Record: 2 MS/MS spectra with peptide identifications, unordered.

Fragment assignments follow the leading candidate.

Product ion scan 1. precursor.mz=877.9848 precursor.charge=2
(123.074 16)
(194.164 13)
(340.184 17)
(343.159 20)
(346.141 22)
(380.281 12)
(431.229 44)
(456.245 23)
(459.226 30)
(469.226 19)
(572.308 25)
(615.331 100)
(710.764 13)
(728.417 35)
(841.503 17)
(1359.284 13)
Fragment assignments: int(LPE) at 340.184 | int(LND) at 343.159 | b3 at 346.141 | a4 at 431.229 | int(ILND) at 456.245 | b4 at 459.226 | b5 at 572.308 | y5 at 615.331 | y6 at 728.417 | y7 at 841.503
Candidate sequences:
- (pyro)-QYAILNDILLPELEK: probable
Share of listed intensity explained: 80%
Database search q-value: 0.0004
Neutral mass: 1753.955 Da
Order taken from the database: Q1-A3, N6-I8, P11-K15

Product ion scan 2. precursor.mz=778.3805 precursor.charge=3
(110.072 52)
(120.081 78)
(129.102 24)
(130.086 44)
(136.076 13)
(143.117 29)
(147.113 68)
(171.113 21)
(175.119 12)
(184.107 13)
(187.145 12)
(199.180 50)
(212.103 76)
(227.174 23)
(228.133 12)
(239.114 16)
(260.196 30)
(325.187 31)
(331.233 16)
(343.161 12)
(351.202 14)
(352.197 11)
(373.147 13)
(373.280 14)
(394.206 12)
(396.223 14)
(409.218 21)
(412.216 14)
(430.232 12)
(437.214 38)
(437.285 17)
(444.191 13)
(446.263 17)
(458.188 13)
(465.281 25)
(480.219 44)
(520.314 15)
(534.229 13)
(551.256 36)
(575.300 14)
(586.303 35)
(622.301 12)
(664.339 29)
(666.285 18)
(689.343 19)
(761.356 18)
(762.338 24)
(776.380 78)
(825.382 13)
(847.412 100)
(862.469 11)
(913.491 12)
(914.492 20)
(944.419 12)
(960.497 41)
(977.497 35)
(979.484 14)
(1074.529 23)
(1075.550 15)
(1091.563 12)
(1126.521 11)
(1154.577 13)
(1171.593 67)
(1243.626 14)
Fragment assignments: immonium F at 120.081 | y1-18 at 129.102 | y1-17 at 130.086 | a2 at 143.117 | y1 at 147.113 | b2 at 171.113 | int(PN-28) at 184.107 | int(PN) at 212.103 | int(NL) at 228.133 | y2 at 260.196 | int(PNL) at 325.187 | y3 at 331.233 | int(AVGD) at 343.161 | int(APNL) at 396.223 | b5-18 at 412.216 | b5 at 430.232 | y4 at 446.263 | y5 at 575.300 | y11(2+) at 586.303 | y6 at 689.343 | y7 at 776.380 | y8 at 847.412 | b11 at 944.419 | y9 at 960.497 | y10 at 1074.529 | y11-17 at 1154.577 | y11 at 1171.593
Candidate sequences:
- GLSTAVGDEGGFAPNLASNEDALK: secure
Share of listed intensity explained: 56%
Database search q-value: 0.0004
Neutral mass: 2332.120 Da
Order taken from the database: G1-L2, S3-A5, V6-G11, F12-A13

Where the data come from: Peptides were generated by digestion with trypsin.